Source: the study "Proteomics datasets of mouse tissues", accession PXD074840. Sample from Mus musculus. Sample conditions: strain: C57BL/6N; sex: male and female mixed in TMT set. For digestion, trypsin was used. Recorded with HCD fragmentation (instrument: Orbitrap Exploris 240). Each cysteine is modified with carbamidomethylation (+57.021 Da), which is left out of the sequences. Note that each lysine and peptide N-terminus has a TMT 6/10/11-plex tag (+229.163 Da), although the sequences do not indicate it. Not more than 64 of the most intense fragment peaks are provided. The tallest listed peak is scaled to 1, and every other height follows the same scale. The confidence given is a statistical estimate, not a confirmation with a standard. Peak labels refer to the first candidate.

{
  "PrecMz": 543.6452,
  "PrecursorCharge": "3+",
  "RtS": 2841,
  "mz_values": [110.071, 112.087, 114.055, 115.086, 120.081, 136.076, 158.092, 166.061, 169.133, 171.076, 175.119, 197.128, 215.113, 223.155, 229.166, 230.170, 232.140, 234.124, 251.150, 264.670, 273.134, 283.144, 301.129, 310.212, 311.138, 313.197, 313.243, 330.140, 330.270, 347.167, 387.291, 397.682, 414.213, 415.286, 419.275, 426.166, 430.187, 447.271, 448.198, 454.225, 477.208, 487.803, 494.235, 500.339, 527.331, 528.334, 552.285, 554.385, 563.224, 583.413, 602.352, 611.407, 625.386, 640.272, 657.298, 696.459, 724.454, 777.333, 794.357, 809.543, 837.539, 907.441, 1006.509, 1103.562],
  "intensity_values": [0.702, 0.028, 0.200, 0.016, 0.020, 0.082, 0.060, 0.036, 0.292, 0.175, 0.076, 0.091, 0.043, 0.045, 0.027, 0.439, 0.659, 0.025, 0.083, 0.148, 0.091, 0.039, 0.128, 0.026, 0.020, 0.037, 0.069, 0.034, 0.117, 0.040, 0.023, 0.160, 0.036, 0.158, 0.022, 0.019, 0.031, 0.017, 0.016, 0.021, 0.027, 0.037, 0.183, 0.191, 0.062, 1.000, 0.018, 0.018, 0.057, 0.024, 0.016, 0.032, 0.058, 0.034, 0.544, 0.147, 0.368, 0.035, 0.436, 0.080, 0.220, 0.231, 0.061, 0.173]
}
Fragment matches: nothing assigned
Matches: unknown
Precursor neutral mass: 1627.914 Da